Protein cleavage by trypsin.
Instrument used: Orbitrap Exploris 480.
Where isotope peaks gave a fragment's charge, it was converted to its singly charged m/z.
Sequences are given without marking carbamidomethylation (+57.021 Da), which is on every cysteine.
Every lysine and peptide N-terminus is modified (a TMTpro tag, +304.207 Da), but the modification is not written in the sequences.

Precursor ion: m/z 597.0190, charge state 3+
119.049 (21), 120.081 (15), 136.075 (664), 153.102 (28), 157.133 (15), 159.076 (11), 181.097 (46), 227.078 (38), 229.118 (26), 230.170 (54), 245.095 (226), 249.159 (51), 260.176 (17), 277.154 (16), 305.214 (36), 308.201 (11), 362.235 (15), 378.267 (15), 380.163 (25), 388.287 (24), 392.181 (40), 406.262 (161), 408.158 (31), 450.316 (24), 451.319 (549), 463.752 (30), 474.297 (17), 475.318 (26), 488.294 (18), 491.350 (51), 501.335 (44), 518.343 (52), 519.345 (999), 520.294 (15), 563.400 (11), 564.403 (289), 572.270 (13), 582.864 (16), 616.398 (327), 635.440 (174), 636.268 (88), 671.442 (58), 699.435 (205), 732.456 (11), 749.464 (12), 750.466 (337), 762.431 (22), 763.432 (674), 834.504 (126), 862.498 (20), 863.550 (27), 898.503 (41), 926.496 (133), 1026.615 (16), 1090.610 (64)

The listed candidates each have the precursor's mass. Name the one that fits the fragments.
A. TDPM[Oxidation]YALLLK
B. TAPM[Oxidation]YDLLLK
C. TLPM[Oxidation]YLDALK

C (TLPM[Oxidation]YLDALK). Compare the matched b and y ions: 3 for A, 3 for B and 11 for C.

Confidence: 99%
What each peak is: y1+ +K (451.32); y2+ +L (564.40); y3+ +A (635.44); y4+ +D (750.47); y5+ +L (863.55); y6+ +Y (1026.62); b1+ +T (406.26); b2+ +L (519.35); b3+ +P (616.40); b4+ +M[Oxidation] (763.43); b5+ +Y (926.50); y4-H2O+ (732.46); b2-H2O+ (501.34); b4-CH4SO+ (699.44); b5-CH4SO+ (862.50); b7-CH4SO+ (1090.61); a1+ (378.27); a2+ (491.35); a5+ (898.50); int. LD (229.12); int. PM[Oxidation] (245.10); int. YL-CO (249.16); int. YL (277.15); int. YLD (392.18); int. PM[Oxidation]Y (408.16); int. PM[Oxidation]YLD (636.27); Imm-Y (136.08); tag ion (305.21)